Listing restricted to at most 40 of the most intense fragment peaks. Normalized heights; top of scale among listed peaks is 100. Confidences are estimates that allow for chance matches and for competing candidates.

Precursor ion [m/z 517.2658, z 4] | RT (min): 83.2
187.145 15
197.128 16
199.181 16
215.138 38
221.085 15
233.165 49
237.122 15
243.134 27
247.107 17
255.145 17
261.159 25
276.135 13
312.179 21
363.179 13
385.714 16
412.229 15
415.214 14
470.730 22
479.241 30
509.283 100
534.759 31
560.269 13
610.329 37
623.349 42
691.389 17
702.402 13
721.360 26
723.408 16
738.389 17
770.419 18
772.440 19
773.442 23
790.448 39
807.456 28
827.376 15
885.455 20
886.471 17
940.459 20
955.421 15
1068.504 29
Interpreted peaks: y_4 = 412.229; y_5 +P = 509.283; y_5^2 = 255.145; y_6 +T = 610.329; y_7 +Q = 738.389; y_8 +F = 885.455; b_2 +LE = 243.134; b_8 = 940.459; b_8^2 = 470.730; b_9 +Q = 1068.504; b_9^2 = 534.759; y_7-NH3 = 721.360; a_2 = 215.138; int(LF-CO) = 233.165; int(LF) = 261.159; int(FQ) = 276.135; int(PGHA) = 363.179
Assignment: LEDLHGFQQLFQTPGHAK (confidence 90%)
PTMs: none
Elemental formula: C94H140N26O27
Share of listed intensity explained: 53%
Cleavages seen: 8 of 17
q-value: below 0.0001
Observed mass: 2065.034 Da
Order not fixed by the main ion series: L1-E2, D3-Q8, G15-K18

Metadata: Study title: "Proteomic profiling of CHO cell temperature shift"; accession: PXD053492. The sample was prepared from Cricetulus griseus. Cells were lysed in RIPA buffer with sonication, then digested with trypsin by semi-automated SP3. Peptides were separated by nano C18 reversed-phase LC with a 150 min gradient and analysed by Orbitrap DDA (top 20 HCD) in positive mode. The sample: strain: CHO-K1 (monoclonal antibody producing); material: cells; medium: SFM-II; treatment: temperature shift to 31 °C. Protease used: trypsin. Peptides were fragmented with HCD and the spectra were recorded on Orbitrap Eclipse.